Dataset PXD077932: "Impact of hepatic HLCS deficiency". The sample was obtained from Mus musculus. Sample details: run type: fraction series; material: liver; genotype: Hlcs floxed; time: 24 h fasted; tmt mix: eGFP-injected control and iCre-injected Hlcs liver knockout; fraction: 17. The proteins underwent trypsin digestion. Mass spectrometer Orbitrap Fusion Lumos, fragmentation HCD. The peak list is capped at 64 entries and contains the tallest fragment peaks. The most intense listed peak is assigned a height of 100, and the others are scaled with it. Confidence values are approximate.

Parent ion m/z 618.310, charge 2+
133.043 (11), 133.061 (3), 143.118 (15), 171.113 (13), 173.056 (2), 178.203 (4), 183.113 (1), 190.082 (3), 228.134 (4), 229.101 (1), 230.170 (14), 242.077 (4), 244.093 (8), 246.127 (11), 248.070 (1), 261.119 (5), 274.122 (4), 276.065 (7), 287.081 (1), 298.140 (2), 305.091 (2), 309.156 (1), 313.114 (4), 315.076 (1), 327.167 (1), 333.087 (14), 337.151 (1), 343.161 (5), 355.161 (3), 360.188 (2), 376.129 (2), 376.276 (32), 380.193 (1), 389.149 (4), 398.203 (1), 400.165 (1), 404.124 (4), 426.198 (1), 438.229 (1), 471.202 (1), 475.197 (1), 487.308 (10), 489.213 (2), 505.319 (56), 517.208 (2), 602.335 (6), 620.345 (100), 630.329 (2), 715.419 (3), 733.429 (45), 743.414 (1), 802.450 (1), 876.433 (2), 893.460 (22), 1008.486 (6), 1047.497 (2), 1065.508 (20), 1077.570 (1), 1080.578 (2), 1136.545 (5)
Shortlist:
* VAGDC(cam)LDEK(tmt)	almost certain, 99%
PTMs: carbamidomethylation on C5 and a TMT 6/10/11-plex tag on K9; Molecular formula: C48[13C]4H87N12[15N]O19S; Backbone bonds with an ion: 8 of 8; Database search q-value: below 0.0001
Assignments: 133.04 imm(C(cam)); 143.12 a2; 171.11 b2; 173.06 int GD; 228.13 b3; 230.17 tag ion; 244.09 int AGD; 246.13 int C(cam)L-CO; 248.07 int DC(cam)-CO; 274.12 int C(cam)L; 276.07 int DC(cam); 333.09 int GDC(cam); 343.16 b4; 376.28 y1; 389.15 int DC(cam)L; 404.12 int AGDC(cam); 438.23 y5-H2O++; 487.31 y2-H2O; 505.32 y2; 602.34 y3-H2O; 620.35 y3; 715.42 y4-H2O; 733.43 y4; 876.43 y5-NH3; 893.46 y5; 1008.49 y6; 1047.50 y7-H2O; 1065.51 y7; 1136.55 y8